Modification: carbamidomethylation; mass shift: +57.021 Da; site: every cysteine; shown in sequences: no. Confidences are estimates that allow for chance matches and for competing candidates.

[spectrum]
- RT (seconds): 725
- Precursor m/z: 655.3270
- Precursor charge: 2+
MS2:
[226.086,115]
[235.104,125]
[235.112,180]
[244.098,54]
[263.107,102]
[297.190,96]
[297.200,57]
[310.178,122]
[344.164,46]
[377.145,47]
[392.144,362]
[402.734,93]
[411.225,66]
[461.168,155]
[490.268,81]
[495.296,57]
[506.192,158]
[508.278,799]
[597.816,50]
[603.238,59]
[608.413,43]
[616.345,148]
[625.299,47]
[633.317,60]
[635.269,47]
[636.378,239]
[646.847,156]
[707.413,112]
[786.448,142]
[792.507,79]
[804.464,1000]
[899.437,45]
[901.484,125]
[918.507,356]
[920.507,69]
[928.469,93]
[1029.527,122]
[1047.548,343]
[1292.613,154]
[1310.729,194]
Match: DFENPAKPTYK
Match confidence: firm
Not ruled out: none in contention
Modifications: none; Cleavages seen: 9 of 10; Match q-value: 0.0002
What each peak is:
* 235.104 = a2
* 263.107 = b2
* 310.178 = y2
* 392.144 = b3
* 402.734 = y7++
* 411.225 = y3
* 490.268 = y4-H2O
* 495.296 = int(PAKPT)
* 506.192 = b4
* 508.278 = y4
* 597.816 = y10++
* 603.238 = b5
* 636.378 = y5
* 707.413 = y6
* 786.448 = y7-H2O
* 804.464 = y7
* 899.437 = b8
* 901.484 = y8-NH3
* 918.507 = y8
* 1029.527 = y9-H2O
* 1047.548 = y9

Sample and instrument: Digestion: trypsin. Spectra from timsTOF Pro.